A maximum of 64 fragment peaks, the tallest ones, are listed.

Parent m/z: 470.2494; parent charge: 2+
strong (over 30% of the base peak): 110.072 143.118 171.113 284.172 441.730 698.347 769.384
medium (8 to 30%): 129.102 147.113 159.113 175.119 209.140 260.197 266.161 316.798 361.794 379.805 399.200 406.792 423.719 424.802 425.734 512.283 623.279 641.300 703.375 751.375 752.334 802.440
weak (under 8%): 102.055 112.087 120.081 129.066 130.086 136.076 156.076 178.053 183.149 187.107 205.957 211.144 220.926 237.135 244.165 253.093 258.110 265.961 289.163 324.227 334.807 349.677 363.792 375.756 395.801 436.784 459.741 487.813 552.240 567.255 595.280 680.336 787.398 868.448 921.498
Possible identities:
1. AVAGELDHK: 99%
Modified residues: none; Formula: C40H66N12O14; Theoretical neutral mass: 938.4821 Da; Cleavages seen: 7 of 8
Annotated peaks:
ion	m/z
a2+	143.118
y7+	769.384
b2+	171.113
H immonium	110.072
y2+	284.172
y6+	698.347
y1-H2O+	129.102
y7-H2O+	751.375
y1+	147.113
y2-H2O+	266.161
y4+	512.283
y3+	399.200
y8+	868.448
y6-H2O+	680.336
internal AG	129.066
y6++	349.677
E immonium	102.055
y1-NH3+	130.086
internal DH	253.093
internal AGE	258.110

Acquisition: Digested with trypsin. Note that fragments of known charge are reported as if singly charged.